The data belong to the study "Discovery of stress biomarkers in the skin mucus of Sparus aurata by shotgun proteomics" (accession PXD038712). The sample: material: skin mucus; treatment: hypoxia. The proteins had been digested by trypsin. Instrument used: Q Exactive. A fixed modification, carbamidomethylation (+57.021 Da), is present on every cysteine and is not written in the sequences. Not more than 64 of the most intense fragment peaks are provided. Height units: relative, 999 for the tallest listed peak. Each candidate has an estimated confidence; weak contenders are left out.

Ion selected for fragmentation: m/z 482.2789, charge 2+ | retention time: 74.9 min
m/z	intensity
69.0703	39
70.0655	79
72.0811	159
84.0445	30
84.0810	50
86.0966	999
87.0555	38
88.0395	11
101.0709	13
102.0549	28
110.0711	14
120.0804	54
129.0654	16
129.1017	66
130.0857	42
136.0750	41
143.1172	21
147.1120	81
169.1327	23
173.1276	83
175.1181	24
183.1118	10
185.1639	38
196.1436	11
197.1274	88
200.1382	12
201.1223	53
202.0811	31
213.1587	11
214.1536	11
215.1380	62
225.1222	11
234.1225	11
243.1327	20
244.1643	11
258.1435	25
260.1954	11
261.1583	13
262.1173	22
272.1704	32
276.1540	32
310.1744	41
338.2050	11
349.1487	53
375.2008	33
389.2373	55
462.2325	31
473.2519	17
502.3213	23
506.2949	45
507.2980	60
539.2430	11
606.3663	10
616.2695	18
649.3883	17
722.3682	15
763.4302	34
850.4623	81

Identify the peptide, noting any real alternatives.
{"ISNFLLEK": "99%"}

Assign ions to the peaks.
84.0445 = imm. E-H2O; 84.0810 = imm. K-NH3; 86.0966 = imm. L/I; 87.0555 = imm. N; 102.0549 = imm. E; 120.0804 = imm. F; 129.1017 = y1-H2O; 130.0857 = y1-NH3; 147.1120 = y1; 173.1276 = a2; 183.1118 = b2-H2O; 201.1223 = b2; 202.0811 = internal-SN; 215.1380 = internal-LE-CO; 225.1222 = internal-LE-H2O; 234.1225 = internal-NF-CO; 243.1327 = internal-LE; 258.1435 = y2-H2O; 261.1583 = internal-FL; 262.1173 = internal-NF; 276.1540 = y2; 349.1487 = internal-SNF; 375.2008 = internal-NFL; 389.2373 = y3; 462.2325 = b4; 502.3213 = y4; 649.3883 = y5; 763.4302 = y6; 850.4623 = y7

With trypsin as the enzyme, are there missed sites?
No site was missed.

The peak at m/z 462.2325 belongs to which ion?
m/z 462.2325 is assigned as b4, that is, the first 4 residues (ISNF), charge 1+.

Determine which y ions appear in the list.
y1, y2, y3, y4, y5, y6 and y7.